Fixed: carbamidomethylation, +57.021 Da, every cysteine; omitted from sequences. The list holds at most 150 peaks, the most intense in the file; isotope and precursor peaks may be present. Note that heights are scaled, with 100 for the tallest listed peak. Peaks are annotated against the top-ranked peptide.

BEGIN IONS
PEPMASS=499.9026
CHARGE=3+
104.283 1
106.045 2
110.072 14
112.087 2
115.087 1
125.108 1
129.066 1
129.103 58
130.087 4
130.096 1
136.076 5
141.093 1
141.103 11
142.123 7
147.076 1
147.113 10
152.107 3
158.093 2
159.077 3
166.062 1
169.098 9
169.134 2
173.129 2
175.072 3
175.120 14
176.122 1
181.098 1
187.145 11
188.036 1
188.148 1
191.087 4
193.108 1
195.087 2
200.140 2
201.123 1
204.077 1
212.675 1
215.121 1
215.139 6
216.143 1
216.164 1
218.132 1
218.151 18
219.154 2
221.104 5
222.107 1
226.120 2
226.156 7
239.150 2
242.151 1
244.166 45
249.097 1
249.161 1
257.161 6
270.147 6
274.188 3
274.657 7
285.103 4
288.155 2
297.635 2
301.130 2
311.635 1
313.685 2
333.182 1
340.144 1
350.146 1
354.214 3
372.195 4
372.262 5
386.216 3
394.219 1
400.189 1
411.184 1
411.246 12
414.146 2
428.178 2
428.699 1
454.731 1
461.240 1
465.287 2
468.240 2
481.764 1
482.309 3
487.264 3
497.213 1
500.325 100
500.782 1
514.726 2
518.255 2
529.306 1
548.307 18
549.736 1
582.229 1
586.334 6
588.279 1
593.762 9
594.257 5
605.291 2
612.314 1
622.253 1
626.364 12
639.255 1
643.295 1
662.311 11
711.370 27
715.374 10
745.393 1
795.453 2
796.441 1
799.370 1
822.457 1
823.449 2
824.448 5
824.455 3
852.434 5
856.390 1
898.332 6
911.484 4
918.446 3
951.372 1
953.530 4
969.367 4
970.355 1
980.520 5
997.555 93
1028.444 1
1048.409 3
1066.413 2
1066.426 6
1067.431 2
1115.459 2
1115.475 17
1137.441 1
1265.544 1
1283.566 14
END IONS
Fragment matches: [(147.113, "y1+"), (218.151, "y2+"), (333.182, "y3+"), (461.240, "y5+"), (518.255, "y6+"), (605.291, "y7+"), (662.311, "y8+"), (799.370, "y9+"), (400.189, "y9++"), (856.390, "y10+"), (428.699, "y10++"), (1028.444, "y12+"), (514.726, "y12++"), (1115.475, "y13+"), (593.762, "y14++"), (1283.566, "y15+"), (215.139, "b2+"), (129.103, "y1-H2O+"), (130.087, "y1-NH3+"), (200.140, "y2-H2O+"), (201.123, "y2-NH3+"), (1265.544, "y15-H2O+"), (187.145, "a2+"), (270.147, "internal TPA"), (428.178, "internal PASGD"), (110.072, "imm(H)"), (188.148, "a2+ isotope"), (216.143, "b2+ isotope"), (219.154, "y2+ isotope")]
Rank 1: LTPASGDGHGSGGADAK
Certainty: 0.99
PTMs: none
Molecular formula: C60H96N20O25
Precursor mass error: +0.3 ppm
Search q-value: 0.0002
Protein match: YncI copper-binding domain-containing protein (SRIMR7_19120, A0ABY3Z1V5)
Location: 202-218
Order not fixed by the main ion series: L1-T2, G6-D7, G13-A14

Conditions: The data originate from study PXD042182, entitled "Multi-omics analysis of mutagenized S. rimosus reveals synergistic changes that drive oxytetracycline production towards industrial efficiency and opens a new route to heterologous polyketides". The specimen is from Streptomyces rimosus subsp. rimosus. Sample details: material: cells. Cleavage enzyme: trypsin. The spectra were recorded on Q Exactive HF. Fragment m/z values are singly charged equivalents where a charge could be assigned, and as recorded otherwise.